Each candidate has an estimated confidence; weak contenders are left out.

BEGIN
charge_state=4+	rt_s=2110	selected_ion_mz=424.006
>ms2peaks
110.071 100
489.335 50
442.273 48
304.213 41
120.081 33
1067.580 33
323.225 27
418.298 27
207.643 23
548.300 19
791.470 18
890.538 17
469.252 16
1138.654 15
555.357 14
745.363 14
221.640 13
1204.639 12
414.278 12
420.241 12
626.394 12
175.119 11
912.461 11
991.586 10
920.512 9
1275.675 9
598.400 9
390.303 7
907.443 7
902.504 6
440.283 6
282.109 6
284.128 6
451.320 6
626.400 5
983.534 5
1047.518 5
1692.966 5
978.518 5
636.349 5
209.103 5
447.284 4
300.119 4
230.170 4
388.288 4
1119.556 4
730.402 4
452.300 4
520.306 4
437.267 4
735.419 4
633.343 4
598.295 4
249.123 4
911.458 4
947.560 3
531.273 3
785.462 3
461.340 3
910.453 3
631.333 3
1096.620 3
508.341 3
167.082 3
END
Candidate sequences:
1. [+304.2071]-HLFTPADK[+304.2071]R (prob. 99%)
Elemental formula: C65[13C]14H127N17[15N]4O19; Share of listed intensity explained: 41%; Species: Rattus norvegicus
Peaks accounted for: {"110.071": "Imm-H", "120.081": "Imm-F", "175.119": "y1", "221.640": "b1^2", "249.123": "internal FT", "304.213": "y2^2", "414.278": "a1", "442.273": "b1", "555.357": "b2", "785.462": "b4-H2O", "890.538": "y5", "991.586": "y6", "1138.654": "y7"}

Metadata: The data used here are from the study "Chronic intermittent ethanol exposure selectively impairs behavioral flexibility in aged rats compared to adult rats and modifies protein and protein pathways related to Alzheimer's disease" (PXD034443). organism=Rattus norvegicus. Sample conditions: material: hippocampus; time: young adult (8 weeks old at start); tmt mix: ethanol gavage and water gavage rats; fraction: 16. The proteins underwent trypsin digestion. Instrument = Q Exactive HF.